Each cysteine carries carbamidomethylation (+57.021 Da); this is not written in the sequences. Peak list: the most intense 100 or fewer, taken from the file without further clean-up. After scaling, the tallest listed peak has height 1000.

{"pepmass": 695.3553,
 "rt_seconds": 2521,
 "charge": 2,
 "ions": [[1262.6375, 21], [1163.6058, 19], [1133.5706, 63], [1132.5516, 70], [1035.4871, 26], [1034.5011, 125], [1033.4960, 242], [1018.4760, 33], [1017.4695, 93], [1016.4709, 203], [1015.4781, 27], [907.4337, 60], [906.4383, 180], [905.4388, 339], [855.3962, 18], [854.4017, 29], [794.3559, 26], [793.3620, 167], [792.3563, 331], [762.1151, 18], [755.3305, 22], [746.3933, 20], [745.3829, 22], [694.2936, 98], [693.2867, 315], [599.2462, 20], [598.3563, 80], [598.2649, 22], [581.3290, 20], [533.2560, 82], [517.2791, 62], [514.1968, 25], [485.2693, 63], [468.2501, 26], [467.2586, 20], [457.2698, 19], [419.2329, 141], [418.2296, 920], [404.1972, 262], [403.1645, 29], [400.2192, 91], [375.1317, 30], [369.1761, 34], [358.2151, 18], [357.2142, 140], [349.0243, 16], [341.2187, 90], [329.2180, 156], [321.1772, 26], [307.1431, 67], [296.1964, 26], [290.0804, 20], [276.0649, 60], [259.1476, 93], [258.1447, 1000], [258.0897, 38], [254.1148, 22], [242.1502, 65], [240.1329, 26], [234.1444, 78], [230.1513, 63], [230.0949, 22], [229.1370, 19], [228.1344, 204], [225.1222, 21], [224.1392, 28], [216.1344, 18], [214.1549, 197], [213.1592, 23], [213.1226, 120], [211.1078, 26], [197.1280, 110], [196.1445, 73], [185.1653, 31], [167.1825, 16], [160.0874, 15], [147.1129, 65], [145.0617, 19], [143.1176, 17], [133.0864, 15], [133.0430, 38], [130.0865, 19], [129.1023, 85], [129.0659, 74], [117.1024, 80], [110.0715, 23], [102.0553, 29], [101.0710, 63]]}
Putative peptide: SGLVQLVCDPSSK
Confidence in the match: firm, 99%
Modified residues: only the fixed ones
Molecular formula: C58H100N16O21S
Theoretical neutral mass: 1388.6970 Da
Share of listed intensity explained: 79%
Bonds covered: 11 of 12
Protein: Aspartate--tRNA(Asp/Asn) ligase (aspS, P56459)
Position in protein: 42-54
Measured neutral mass: 1388.696 Da
Fragment ions: 258.1447 = b_3, 418.2296 = y_4, 905.4388 = y_8, 792.3563 = y_7, 693.2867 = y_6, 1033.4960 = y_9, 228.1344 = internal-VQ, 1016.4709 = y_9-NH3, 214.1549 = internal-QL-CO, 906.4383 = y_8 isotope, 793.3620 = y_7 isotope, 329.2180 = a_4, 419.2329 = y_4 isotope, 357.2142 = b_4, 1034.5011 = y_9 isotope, 694.2936 = y_6 isotope, 259.1476 = b_3 isotope, 1017.4695 = y_9-NH3 isotope, 400.2192 = y_4-H2O, 341.2187 = internal-LVQ, 129.1023 = y_1-H2O, 533.2560 = y_5, 598.3563 = b_6, 234.1444 = y_2, 242.1502 = internal-QL, 147.1129 = y_1, 485.2693 = b_5, 101.0710 = immonium Q, 230.1513 = a_3, 907.4337 = y_8 2nd isotope, 276.0649 = internal-CD, 133.0430 = immonium C(cam), 1018.4760 = y_9-NH3 2nd isotope, 185.1653 = internal-LV-CO, 375.1317 = internal-VCD, 1015.4781 = y_9-H2O, 240.1329 = b_3-H2O, 321.1772 = y_3, 468.2501 = b_5-NH3, 213.1592 = internal-LV, 581.3290 = b_6-NH3, 467.2586 = b_5-H2O, 130.0865 = y_1-NH3, 229.1370 = internal-VQ isotope, 145.0617 = b_2, 216.1344 = y_2-H2O, 358.2151 = b_4 isotope

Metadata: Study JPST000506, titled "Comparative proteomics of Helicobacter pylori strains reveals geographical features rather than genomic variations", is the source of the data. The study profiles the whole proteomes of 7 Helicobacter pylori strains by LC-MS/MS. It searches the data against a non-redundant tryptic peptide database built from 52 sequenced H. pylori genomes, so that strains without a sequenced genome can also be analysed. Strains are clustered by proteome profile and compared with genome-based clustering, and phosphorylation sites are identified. Experimental condition: organism: Helicobacter pylori. Digest: trypsin.